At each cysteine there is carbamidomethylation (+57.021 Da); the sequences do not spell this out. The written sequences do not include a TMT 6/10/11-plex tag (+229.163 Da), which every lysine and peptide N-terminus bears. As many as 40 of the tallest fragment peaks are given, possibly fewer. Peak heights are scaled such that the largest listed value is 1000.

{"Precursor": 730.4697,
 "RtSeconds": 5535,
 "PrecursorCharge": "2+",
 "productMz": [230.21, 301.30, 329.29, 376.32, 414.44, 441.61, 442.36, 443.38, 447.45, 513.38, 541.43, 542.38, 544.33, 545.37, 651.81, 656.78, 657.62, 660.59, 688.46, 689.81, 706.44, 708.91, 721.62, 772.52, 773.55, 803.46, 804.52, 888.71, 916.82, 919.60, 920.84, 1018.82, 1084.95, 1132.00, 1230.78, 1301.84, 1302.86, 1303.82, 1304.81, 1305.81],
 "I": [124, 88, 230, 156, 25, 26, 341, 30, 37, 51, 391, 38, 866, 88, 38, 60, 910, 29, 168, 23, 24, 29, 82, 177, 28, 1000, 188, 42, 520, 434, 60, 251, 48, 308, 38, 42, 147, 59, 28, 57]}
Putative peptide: VLVFDIPAK (very high)
Chemical formula: C65[13C]8H120N12[15N]2O16; Theoretical neutral mass: 1458.9216 Da; Mass error: +2.2 ppm; Share of listed intensity explained: 90%; Backbone bonds with an ion: 8 of 8; Source protein: WD repeat-containing protein 54 (WDR54, Q9H977); Location: 142-150; Taxon: Homo sapiens; Precursor neutral mass: 1458.925 Da; Order not fixed by the main ion series: none
Labelled peaks:
- a1, 301.30
- b1, 329.29
- y1, 376.32
- a2, 414.44
- b2, 442.36
- b2 isotope, 443.38
- y2, 447.45
- a3, 513.38
- b3, 541.43
- b3 isotope, 542.38
- y3, 544.33
- y3 isotope, 545.37
- y4, 657.62
- a4, 660.59
- b4, 688.46
- p-H2O++, 721.62
- y5, 772.52
- y5 isotope, 773.55
- b5, 803.46
- b5 isotope, 804.52
- a6, 888.71
- b6, 916.82
- y6, 919.60
- y7, 1018.82
- b8, 1084.95
- y8, 1132.00

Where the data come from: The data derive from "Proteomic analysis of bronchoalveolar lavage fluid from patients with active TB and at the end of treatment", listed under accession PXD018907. The sample material stems from Homo sapiens. The sample: material: bronchoalveolar lavage fluid supernatant; mixed groups: active TB pretreatment and end of treatment in one TMT set; extract: albumin and IgG depleted, C18 StageTip fractionated peptides; fraction: fraction 8. For digestion, trypsin was used. Acquisition: CID on Orbitrap Fusion Lumos. Fragment m/z values are accurate only to about 0.5.